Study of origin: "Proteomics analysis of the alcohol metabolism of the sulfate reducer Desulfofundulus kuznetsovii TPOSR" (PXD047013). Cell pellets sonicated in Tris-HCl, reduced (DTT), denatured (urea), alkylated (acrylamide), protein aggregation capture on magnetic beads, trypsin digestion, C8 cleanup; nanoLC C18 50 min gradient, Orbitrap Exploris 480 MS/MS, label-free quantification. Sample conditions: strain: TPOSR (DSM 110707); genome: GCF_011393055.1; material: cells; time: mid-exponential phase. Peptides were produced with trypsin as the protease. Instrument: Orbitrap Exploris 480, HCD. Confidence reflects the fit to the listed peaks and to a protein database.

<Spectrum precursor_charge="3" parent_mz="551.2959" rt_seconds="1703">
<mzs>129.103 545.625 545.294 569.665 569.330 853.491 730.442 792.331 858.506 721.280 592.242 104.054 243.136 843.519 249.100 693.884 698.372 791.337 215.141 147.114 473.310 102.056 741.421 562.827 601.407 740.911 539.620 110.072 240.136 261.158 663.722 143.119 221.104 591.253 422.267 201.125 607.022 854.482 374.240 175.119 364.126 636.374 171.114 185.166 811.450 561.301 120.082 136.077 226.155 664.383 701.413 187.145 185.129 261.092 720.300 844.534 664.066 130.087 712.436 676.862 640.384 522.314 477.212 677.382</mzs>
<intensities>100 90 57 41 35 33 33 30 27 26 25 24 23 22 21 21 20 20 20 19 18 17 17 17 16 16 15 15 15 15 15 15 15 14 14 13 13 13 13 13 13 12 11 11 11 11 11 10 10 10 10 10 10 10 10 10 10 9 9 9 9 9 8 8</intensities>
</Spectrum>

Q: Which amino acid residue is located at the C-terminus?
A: K, lysine.

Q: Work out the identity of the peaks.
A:
147.114: y1
261.158: y2
374.240: y3
473.310: y4
601.407: y5
730.442: y6
843.519: y7
422.267: y7 2+
522.314: y9 2+
693.884: y12 2+
129.103: y1-H2O
130.087: y1-NH3
712.436: y6-H2O
249.100: b2-NH3
477.212: b4-NH3
591.253: b5-H2O
592.242: b5-NH3
720.300: b6-H2O
721.280: b6-NH3
791.337: b7-H2O
792.331: b7-NH3
545.294: prec-H2O 3+
545.625: prec-NH3 3+
185.129: internal AL
215.141: internal LE-CO
243.136: internal LE
102.056: E immonium
110.072: H immonium

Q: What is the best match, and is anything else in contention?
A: QHEVDEALEKVLNK
Probability: 99%

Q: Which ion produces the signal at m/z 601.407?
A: m/z 601.407 corresponds to y5, i.e. the last 5 residues (KVLNK), charge 1+.

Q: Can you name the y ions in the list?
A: y1, y2, y3, y4, y5, y6, y7, y9 and y12.